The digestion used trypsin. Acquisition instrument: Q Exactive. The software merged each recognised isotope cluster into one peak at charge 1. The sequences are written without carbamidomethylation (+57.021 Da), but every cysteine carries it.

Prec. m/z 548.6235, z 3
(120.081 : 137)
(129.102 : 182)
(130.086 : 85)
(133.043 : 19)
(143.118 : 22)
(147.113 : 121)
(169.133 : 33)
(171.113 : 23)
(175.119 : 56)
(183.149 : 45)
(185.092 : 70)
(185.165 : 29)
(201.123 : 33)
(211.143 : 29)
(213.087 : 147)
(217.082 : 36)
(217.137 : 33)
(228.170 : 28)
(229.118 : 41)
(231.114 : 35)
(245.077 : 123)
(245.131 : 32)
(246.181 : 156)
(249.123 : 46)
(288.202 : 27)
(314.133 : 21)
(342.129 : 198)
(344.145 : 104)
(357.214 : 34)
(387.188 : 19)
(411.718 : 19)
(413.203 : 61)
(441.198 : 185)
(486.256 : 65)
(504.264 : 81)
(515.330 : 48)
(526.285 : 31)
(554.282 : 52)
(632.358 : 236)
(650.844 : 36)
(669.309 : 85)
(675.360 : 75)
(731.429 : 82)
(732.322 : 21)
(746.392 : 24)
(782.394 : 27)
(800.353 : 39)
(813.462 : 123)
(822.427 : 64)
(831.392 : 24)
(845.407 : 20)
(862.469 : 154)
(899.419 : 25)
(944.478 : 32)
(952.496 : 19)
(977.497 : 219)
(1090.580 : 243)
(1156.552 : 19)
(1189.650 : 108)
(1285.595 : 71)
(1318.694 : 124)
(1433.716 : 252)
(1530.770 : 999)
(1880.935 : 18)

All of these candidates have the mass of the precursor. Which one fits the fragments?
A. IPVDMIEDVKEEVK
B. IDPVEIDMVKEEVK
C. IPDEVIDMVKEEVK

Candidate C.

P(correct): 0.99
Assigned peaks: [(147.113, "y1 +K"), (246.181, "y2 +V"), (504.264, "y4 +EE"), (632.358, "y5 +K"), (731.429, "y6 +V"), (862.469, "y7 +M"), (977.497, "y8 +D"), (1090.580, "y9 +I"), (1189.650, "y10 +V"), (1318.694, "y11 +E"), (1433.716, "y12 +D"), (1530.770, "y13 +P"), (211.143, "b2 +IP"), (554.282, "b5 +DEV"), (782.394, "b7 +ID"), (129.102, "y1-H2O"), (130.086, "y1-NH3"), (228.170, "y2-H2O"), (357.214, "y3-H2O"), (486.256, "y4-H2O"), (650.844, "y11-H2O 2+"), (183.149, "a2"), (526.285, "a5"), (822.427, "p 2+"), (185.092, "int PD-CO"), (201.123, "int EV-CO"), (213.087, "int PD"), (217.082, "int DE-CO"), (229.118, "int EV"), (245.077, "int DE"), (342.129, "int PDE"), (344.145, "int DEV"), (387.188, "int KEE"), (441.198, "int PDEV"), (669.309, "int PDEVID")]